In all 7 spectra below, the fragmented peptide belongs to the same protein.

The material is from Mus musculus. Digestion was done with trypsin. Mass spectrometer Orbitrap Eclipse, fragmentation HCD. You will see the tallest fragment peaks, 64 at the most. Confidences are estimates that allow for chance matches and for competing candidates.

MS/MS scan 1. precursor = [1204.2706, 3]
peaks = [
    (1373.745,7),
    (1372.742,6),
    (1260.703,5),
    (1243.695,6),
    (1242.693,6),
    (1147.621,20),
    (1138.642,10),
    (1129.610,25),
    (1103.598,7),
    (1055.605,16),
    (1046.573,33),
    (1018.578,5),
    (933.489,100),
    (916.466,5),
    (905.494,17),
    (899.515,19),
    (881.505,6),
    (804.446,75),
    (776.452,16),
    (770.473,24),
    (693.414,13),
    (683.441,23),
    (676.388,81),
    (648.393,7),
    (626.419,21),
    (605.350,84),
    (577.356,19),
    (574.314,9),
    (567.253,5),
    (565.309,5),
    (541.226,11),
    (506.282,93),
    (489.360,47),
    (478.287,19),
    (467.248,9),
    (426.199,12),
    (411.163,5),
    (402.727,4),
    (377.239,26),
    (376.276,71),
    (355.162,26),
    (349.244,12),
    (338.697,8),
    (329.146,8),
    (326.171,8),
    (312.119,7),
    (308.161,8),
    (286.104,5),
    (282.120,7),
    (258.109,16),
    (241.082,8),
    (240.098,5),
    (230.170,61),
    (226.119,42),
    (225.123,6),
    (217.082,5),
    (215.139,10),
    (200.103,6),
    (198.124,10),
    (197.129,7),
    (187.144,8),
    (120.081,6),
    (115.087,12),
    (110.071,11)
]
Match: (tmt)-FEVAQELTLSSEAPQEADSFM(ox)GVESGHIK(tmt) - 0.99
Matched peaks: 110.07 is imm H, 120.08 is imm F, 187.14 is int. LT-28, 197.13 is int. LT-18, 198.12 is int. PQ-28, 200.10 is int. AQ, 215.14 is int. LT, 217.08 is int. SE, 226.12 is int. PQ, 230.17 is tag ion, 240.10 is int. QE-18, 258.11 is int. QE, 282.12 is int. SGH, 329.15 is int. AQE, 349.24 is a1, 355.16 is int. PQE, 376.28 is y1, 377.24 is b1, 411.16 is int. ESGH, 426.20 is int. EAPQ, 478.29 is a2, 489.36 is y2, 506.28 is b2, 541.23 is int. PQEAD, 577.36 is a3, 605.35 is b3, 626.42 is y3, 648.39 is a4, 676.39 is b4, 683.44 is y4, 770.47 is y5, 776.45 is a5, 804.45 is b5, 881.51 is y6-18, 899.52 is y6, 905.49 is a6, 916.47 is b6-17, 933.49 is b6, 1018.58 is a7, 1046.57 is b7, 1055.61 is y8, 1129.61 is b8-18, 1138.64 is y9-64, 1147.62 is b8, 1242.69 is b9-18, 1243.70 is b9-18 M+1, 1260.70 is b9, 1372.74 is y11-64, 1373.75 is y11-64 M+1

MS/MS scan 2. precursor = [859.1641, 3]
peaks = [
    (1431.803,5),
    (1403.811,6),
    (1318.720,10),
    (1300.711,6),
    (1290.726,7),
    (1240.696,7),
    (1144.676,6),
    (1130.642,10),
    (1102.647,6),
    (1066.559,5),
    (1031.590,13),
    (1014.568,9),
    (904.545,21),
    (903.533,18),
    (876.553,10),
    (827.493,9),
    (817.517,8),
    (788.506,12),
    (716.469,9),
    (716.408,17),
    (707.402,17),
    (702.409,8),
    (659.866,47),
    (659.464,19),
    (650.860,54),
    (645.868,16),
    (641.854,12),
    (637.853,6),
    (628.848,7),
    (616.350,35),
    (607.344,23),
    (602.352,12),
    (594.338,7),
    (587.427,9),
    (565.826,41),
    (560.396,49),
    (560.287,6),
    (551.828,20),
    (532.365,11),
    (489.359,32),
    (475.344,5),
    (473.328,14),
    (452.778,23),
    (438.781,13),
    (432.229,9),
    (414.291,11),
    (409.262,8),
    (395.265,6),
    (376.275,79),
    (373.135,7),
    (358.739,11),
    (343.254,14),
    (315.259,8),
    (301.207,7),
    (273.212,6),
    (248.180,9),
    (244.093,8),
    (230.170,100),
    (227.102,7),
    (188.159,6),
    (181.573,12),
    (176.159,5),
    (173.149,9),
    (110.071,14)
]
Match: (tmt)-K(tmt)ETSPETSLIQDEVALK(tmt) - 0.99
Matched peaks: 227.10 is int. PE, 230.17 is tag ion, 244.09 is int. QD, 358.74 is b2^2+, 373.14 is int. QDE, 376.28 is y1, 409.26 is b3^2+, 452.78 is b4^2+, 489.36 is y2, 560.40 is y3, 565.83 is b6^2+, 587.43 is b1, 607.34 is b7-18^2+, 616.35 is b7^2+, 650.86 is b8-18^2+, 659.46 is y4, 659.87 is b8^2+, 707.40 is b9-18^2+, 716.41 is b9^2+, 716.47 is b2, 788.51 is y5, 817.52 is b3, 876.55 is a4, 903.53 is y6, 904.55 is b4, 1014.57 is y7-17, 1031.59 is y7, 1102.65 is a6, 1130.64 is b6, 1144.68 is y8, 1290.73 is a8, 1300.71 is b8-18, 1318.72 is b8, 1403.81 is a9, 1431.80 is b9

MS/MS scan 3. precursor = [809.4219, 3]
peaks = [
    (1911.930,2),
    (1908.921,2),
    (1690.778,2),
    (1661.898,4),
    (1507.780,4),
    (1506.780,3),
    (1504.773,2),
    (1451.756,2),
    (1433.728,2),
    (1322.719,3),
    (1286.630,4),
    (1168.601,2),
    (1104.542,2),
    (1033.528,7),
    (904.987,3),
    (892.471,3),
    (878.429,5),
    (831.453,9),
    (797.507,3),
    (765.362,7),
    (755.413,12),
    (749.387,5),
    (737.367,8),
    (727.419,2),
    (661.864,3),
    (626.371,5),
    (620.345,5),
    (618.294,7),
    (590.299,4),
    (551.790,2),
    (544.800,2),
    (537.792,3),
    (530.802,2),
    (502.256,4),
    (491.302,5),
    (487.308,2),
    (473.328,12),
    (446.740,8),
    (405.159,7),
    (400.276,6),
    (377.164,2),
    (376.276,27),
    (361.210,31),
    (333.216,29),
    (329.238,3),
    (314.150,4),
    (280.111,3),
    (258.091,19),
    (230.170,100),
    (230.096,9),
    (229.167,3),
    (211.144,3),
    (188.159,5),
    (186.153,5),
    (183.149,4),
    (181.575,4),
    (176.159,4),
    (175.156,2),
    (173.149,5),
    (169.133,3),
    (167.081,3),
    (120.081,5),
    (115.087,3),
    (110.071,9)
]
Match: (tmt)-MPC(cam)FPIESK(tmt)EEEDK(tmt) - 0.99
Matched peaks: 120.08 is imm F, 230.17 is tag ion, 333.22 is a1, 361.21 is b1, 376.28 is y1, 405.16 is int. PC(cam)F, 491.30 is y2, 590.30 is a3, 618.29 is b3, 620.35 is y3, 661.86 is y7^2+, 737.37 is a4, 749.39 is y4, 765.36 is b4, 831.45 is y10^2+, 878.43 is y5, 904.99 is y11^2+, 1033.53 is y13^2+, 1104.54 is b7, 1322.72 is y7, 1451.76 is y8, 1661.90 is y10

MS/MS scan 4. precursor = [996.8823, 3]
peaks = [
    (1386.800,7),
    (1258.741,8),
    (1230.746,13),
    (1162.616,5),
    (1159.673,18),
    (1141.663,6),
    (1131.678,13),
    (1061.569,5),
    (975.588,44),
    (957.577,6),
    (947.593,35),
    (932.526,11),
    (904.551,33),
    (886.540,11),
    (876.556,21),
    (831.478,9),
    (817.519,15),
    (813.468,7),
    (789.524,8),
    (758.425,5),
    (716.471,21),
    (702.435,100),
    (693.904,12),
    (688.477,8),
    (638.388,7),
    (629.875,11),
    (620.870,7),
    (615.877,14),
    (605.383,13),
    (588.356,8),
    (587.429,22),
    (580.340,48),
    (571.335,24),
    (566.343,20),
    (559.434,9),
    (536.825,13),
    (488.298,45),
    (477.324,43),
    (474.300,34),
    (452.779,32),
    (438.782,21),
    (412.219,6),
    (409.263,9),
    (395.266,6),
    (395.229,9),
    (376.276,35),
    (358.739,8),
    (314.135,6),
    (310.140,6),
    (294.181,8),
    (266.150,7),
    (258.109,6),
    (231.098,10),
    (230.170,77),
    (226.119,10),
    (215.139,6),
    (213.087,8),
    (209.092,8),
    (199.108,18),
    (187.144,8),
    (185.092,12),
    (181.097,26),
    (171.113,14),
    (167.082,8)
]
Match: (tmt)-K(tmt)ETSAPSVQEPTLTETEPQTK(tmt) - 0.99
Matched peaks: 167.08 is int. PS-18, 171.11 is int. PT-28, 181.10 is int. PT-18, 185.09 is int. PS, 187.14 is int. TL-28, 199.11 is int. PT, 213.09 is int. ET-18, 215.14 is int. TL, 226.12 is int. PQ, 230.17 is tag ion, 231.10 is int. ET, 258.11 is int. QE, 358.74 is b2^2+, 376.28 is y1, 409.26 is b3^2+, 412.22 is int. PSVQ, 452.78 is b4^2+, 477.32 is y2, 488.30 is b5^2+, 536.83 is b6^2+, 559.43 is a1, 571.34 is b7-18^2+, 580.34 is b7^2+, 587.43 is b1, 588.36 is y3-17, 605.38 is y3, 620.87 is b8-18^2+, 629.88 is b8^2+, 688.48 is a2, 693.90 is b9^2+, 702.44 is y4, 716.47 is b2, 758.43 is b10^2+, 789.52 is a3, 813.47 is y5-18, 817.52 is b3, 831.48 is y5, 876.56 is a4, 886.54 is b4-18, 904.55 is b4, 932.53 is y6, 947.59 is a5, 957.58 is b5-18, 975.59 is b5, 1061.57 is y7, 1131.68 is a7, 1141.66 is b7-18, 1159.67 is b7, 1162.62 is y8, 1230.75 is a8, 1258.74 is b8, 1386.80 is b9

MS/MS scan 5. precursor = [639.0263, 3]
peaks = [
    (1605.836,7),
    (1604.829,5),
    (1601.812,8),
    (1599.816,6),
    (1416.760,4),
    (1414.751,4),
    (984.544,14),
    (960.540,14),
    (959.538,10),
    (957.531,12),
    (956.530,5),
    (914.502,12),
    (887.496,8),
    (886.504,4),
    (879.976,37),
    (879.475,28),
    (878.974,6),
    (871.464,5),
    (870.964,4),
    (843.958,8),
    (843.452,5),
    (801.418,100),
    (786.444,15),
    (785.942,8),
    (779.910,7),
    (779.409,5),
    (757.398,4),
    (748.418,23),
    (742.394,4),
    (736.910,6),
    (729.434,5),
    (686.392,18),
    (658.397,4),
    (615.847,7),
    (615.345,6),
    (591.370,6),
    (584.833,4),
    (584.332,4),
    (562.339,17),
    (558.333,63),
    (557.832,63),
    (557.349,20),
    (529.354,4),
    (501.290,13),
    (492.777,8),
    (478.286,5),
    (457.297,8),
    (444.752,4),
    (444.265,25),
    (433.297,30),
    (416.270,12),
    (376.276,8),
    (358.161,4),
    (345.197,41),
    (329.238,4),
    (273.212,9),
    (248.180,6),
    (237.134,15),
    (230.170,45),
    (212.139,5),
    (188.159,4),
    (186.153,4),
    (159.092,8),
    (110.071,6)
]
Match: (tmt)-DVLEDIPRWEGK(tmt) - 0.99
Matched peaks: 159.09 is imm W, 230.17 is tag ion, 345.20 is b1, 358.16 is int. LED, 376.28 is y1, 416.27 is a2, 433.30 is y2, 444.27 is b2, 492.78 is y6-17^2+, 501.29 is y6^2+, 529.35 is a3, 557.35 is b3, 557.83 is y7^2+, 558.33 is y7^2+ M+1, 562.34 is y3, 584.33 is b8^2+, 584.83 is b8^2+ M+1, 615.35 is y8^2+, 615.85 is y8^2+ M+1, 658.40 is a4, 686.39 is b4, 748.42 is y4, 785.94 is y11^2+, 801.42 is b5, 886.50 is y5-18, 887.50 is y5-17, 914.50 is b6, 984.54 is y6-17

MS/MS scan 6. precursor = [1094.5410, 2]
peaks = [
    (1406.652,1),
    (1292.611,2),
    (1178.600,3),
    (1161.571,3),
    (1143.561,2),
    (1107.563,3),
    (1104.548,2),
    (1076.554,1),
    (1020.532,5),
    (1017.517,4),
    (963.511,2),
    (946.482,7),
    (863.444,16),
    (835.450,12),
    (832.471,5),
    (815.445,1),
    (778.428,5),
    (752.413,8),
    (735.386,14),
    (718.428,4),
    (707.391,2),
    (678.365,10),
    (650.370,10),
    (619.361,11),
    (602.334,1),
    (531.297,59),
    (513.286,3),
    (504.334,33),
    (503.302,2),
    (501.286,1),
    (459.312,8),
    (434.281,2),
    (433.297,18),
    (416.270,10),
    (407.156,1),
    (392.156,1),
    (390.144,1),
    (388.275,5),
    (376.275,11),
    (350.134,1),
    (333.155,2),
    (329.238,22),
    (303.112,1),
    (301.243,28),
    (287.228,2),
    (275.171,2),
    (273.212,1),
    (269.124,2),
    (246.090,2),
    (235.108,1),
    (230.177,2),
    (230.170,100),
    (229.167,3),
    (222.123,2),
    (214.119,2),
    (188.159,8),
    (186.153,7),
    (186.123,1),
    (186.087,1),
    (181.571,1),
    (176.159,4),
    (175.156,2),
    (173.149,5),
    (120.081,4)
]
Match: (tmt)-VSDFGQM(ox)ASGMNVDAGK(tmt) - 0.99
Matched peaks: 120.08 is imm F, 186.09 is int. GQ, 186.12 is int. NV-28, 214.12 is int. NV, 230.17 is tag ion, 246.09 is int. MN, 301.24 is a1, 303.11 is int. GMN, 329.24 is b1, 333.16 is int. FGQ, 350.13 is int. SDF, 376.28 is y1, 388.28 is a2, 390.14 is int. SGMN, 407.16 is int. SDFG, 416.27 is b2, 433.30 is y2, 503.30 is a3, 504.33 is y3, 513.29 is b3-18, 531.30 is b3, 602.33 is y4-17, 619.36 is y4, 650.37 is a4, 678.37 is b4, 707.39 is a5, 718.43 is y5, 735.39 is b5, 815.45 is y6-17, 832.47 is y6, 835.45 is a6, 863.44 is b6, 946.48 is y7-17, 963.51 is y7, 1017.52 is b8-64, 1020.53 is y8, 1104.55 is b9-64, 1107.56 is y9, 1161.57 is y10-17, 1178.60 is y10, 1292.61 is b11-64, 1406.65 is b12-64

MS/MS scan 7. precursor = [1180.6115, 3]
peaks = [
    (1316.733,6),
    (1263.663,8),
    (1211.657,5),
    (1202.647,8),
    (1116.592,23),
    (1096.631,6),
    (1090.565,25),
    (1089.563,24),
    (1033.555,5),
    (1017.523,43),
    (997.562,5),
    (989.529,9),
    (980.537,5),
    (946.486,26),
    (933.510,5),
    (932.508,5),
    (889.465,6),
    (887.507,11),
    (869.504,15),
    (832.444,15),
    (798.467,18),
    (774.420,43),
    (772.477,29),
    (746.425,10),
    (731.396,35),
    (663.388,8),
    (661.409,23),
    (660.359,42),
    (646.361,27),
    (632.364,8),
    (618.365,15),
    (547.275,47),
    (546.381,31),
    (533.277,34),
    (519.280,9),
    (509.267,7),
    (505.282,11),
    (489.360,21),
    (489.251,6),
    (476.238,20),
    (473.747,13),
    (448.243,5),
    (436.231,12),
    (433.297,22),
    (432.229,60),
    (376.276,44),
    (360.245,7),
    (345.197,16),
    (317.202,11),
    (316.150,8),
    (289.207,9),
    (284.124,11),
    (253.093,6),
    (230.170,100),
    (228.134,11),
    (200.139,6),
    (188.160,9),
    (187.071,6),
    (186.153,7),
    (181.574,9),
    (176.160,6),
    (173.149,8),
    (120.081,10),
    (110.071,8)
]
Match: (tmt)-SDTLQISDLLVSESREEFVETC(cam)PGELK(tmt) - 0.98
Matched peaks: 120.08 is imm F, 230.17 is tag ion, 284.12 is int. PGE, 289.21 is a1, 316.15 is int. ISD, 317.20 is b1, 376.28 is y1, 432.23 is b2, 489.36 is y2, 505.28 is a3, 533.28 is b3, 618.37 is a4, 646.36 is b4, 746.43 is a5, 772.48 is y5, 774.42 is b5, 887.51 is b6, 932.51 is y6, 933.51 is y6 M+1, 1033.56 is y7, 1089.56 is b8, 1090.57 is b8 M+1, 1202.65 is b9

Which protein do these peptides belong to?
Microtubule-associated protein 2 (Map2, P20357).